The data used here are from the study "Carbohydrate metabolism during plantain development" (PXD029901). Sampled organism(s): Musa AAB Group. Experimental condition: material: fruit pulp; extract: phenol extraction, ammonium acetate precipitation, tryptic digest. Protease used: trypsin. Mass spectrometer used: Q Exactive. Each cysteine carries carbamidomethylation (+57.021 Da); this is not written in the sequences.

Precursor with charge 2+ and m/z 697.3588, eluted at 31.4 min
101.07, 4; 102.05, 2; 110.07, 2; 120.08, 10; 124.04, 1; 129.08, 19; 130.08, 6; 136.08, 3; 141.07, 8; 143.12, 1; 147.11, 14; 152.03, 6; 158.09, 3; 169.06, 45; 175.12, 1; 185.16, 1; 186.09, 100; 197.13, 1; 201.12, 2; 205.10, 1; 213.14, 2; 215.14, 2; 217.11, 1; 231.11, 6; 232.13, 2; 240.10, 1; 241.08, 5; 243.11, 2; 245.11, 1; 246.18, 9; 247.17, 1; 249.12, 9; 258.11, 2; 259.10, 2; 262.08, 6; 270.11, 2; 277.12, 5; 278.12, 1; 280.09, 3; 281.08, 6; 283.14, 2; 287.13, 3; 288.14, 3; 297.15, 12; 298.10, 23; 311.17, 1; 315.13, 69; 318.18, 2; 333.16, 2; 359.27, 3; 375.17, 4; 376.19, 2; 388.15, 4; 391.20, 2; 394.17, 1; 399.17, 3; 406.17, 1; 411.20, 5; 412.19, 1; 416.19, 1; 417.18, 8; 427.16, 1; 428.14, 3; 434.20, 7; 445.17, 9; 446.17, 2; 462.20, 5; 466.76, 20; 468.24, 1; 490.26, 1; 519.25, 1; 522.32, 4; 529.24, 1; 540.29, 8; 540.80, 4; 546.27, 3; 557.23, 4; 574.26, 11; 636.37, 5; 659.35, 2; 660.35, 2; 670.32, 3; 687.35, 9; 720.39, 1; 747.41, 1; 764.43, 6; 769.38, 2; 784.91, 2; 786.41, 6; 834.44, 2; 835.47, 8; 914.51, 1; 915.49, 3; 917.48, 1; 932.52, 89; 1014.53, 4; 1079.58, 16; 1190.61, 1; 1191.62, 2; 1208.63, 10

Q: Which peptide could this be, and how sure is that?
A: GQEFPAQNYIVK
Probability: 0.99
Next best: none in contention

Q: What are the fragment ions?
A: 101.07 is imm(Q); 102.05 is imm(E); 120.08 is imm(F); 130.08 is y1-NH3; 136.08 is imm(Y); 147.11 is y1; 158.09 is a2; 169.06 is b2-NH3; 186.09 is b2; 240.10 is int QE-H2O; 246.18 is y2; 249.12 is int EF-CO; 258.11 is int QE; 259.10 is int EF-H2O; 277.12 is int EF; 287.13 is a3; 298.10 is b3-NH3; 315.13 is b3; 359.27 is y3; 391.20 is int NYI; 406.17 is int QNY; 411.20 is int PAQN; 434.20 is a4; 445.17 is b4-NH3; 462.20 is b4; 466.76 is y8++; 490.26 is int NYIV; 519.25 is int QNYI; 522.32 is y4; 574.26 is int PAQNY; 636.37 is y5; 687.35 is int PAQNYI; 764.43 is y6; 835.47 is y7; 915.49 is y8-NH3; 932.52 is y8; 1079.58 is y9; 1190.61 is y10-H2O; 1191.62 is y10-H2O M+1; 1208.63 is y10

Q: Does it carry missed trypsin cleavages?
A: Zero.